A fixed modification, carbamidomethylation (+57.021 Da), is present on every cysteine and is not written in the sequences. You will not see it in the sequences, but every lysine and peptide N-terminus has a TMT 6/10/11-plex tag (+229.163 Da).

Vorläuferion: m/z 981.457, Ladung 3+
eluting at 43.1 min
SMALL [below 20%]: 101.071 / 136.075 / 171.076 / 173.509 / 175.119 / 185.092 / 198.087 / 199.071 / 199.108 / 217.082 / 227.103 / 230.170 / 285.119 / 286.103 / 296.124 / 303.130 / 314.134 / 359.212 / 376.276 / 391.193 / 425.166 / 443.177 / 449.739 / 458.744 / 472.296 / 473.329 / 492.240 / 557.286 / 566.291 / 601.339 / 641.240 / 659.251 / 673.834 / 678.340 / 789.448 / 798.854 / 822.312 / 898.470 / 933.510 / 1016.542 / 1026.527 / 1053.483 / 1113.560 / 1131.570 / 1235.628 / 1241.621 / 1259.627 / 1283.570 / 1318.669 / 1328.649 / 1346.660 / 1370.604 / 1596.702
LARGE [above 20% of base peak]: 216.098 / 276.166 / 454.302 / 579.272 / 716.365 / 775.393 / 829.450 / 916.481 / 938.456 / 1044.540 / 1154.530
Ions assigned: y1 +R 175.119, y2 +T 276.166, y3 +D 391.193, y4 +T 492.240, y5 +S 579.272, y6 +V 678.340, y7 +P 775.393, y8 +Y 938.456, y9 +D 1053.483, y10 +T 1154.530, y11 +E 1283.570, y12 +S 1370.604, y14 +PE 1596.702, y14 2+ 798.854, b1 +E 359.212, b2 +I 472.296, b3 +E 601.339, b4 +D 716.365, b5 +L 829.450, b6 +S 916.481, b7 +Q 1044.540, b8 +S 1131.570, b9 +Q 1259.627, b10 +S 1346.660, b6-H2O 898.470, b7-H2O 1026.527, b8-H2O 1113.560, b9-H2O 1241.621, b10-H2O 1328.649, a7 1016.542, a10 1318.669, int SP 185.092, int SQ-H2O 198.087, int ES-H2O 199.071, int PE-CO 199.108, int SQ 216.098, int ES 217.082, int PE 227.103, int SQS-H2O 285.119, int SPE-H2O 296.124, int SQS 303.130, int SPE 314.134, int PESE 443.177, int PESETD 659.251, Imm-Q 101.071, Imm-Y 136.075, whole tag 230.170
Proposed peptide: EIEDLSQSQSPESETDYPVSTDTR
Match probability: 0.99
Close rivals: nothing close
Theoretical neutral mass: 2941.3515 Da
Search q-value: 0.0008
Protein: Neurobeachin (NBEA, Q8NFP9)

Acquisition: The sample is from Homo sapiens. Conditions of this sample: material: pituitary tumour tissue; clinical group: non-functioning pituitary tumour; extract: TiO2 phosphopeptide enrichment; tmt channels: non-invasive/non-recurrent (126), invasive (127, 129), recurrent (130); fraction: bRPLC fraction 2. enzyme=trypsin. Measured on LTQ Orbitrap (HCD).